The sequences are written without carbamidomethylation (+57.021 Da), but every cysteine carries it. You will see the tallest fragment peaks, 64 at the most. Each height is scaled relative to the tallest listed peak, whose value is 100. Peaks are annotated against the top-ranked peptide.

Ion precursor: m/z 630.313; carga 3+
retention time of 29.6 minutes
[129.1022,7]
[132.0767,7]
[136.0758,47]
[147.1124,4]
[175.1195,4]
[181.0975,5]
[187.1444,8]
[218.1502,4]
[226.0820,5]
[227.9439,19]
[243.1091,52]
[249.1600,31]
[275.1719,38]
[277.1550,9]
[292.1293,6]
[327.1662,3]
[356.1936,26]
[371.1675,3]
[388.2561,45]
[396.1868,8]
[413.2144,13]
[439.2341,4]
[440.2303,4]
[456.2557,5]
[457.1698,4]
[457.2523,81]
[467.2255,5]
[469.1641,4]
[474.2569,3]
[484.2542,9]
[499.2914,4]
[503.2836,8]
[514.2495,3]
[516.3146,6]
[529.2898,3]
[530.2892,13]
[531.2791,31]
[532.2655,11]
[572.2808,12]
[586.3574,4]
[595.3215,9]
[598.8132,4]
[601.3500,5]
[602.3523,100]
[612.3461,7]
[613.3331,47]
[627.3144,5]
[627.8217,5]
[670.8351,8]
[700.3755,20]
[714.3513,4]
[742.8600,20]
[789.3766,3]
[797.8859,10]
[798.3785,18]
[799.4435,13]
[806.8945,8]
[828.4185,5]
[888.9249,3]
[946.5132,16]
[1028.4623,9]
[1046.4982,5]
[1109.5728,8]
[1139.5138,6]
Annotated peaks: 175.1195 y1, 457.2523 y4, 572.2808 y5, 700.3755 y6, 799.4435 y7, 946.5132 y8, 1109.5728 y9, 598.8132 y10²⁺, 627.3144 y11²⁺, 670.8351 y12²⁺, 714.3513 y13²⁺, 742.8600 y14²⁺, 806.8945 y15²⁺, 277.1550 b2, 440.2303 y4-NH3, 797.8859 y15-H2O²⁺, 798.3785 y15-NH3²⁺, 249.1600 a2, 136.0758 immonium Y, 627.8217 y11²⁺+i
First choice: IYQGSSGSYFVKDPQGR (99%)
Molecular formula: C84H125N23O27
Share of listed intensity explained: 36%
Bonds covered: 13 of 16
Order not fixed by the main ion series: I1-Y2, P14-G16

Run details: The study's record names Mus musculus and Heterocephalus glaber. Sample details: extract: in-gel tryptic digest. Protease: trypsin. The instrument in this experiment was Orbitrap Exploris 480; ions were fragmented by HCD.